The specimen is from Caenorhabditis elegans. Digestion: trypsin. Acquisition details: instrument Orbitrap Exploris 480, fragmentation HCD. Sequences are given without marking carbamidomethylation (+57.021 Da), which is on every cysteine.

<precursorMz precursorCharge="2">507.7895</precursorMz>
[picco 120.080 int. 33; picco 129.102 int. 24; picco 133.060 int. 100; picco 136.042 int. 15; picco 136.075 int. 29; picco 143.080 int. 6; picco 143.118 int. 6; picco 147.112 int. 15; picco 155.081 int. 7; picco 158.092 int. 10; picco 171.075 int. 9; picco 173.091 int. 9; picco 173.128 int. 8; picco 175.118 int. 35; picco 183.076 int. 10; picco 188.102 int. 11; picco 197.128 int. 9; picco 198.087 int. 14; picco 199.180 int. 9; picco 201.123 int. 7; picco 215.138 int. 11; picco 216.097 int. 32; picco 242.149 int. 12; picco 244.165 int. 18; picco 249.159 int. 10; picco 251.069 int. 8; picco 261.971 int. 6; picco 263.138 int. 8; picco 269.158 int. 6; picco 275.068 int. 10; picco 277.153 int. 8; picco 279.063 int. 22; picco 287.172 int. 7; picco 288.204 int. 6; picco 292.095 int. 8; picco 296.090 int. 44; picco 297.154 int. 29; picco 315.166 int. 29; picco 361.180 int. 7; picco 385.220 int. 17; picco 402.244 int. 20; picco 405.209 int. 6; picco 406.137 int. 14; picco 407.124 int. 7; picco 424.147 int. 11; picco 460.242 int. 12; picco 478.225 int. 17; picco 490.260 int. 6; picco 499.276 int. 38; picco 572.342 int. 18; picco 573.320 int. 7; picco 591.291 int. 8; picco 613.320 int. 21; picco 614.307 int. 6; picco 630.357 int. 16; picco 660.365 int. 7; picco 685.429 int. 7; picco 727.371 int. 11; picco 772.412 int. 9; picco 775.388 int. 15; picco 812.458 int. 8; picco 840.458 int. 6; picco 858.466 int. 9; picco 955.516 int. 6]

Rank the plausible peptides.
{"RIDIDNLR": "98%"}

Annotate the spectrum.
y1-NH3 = 158.092, y1 = 175.118, y2 = 288.204, b3 = 385.220, y3 = 402.244, precursor-NH3 2+ = 499.276, b5 = 613.320, y5 = 630.357, b6 = 727.371, a7 = 812.458, b7 = 840.458, y7 = 858.466

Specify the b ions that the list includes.
b3, b5, b6 and b7.

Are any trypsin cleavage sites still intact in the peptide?
The enzyme failed to cut after R1, giving a count of 1.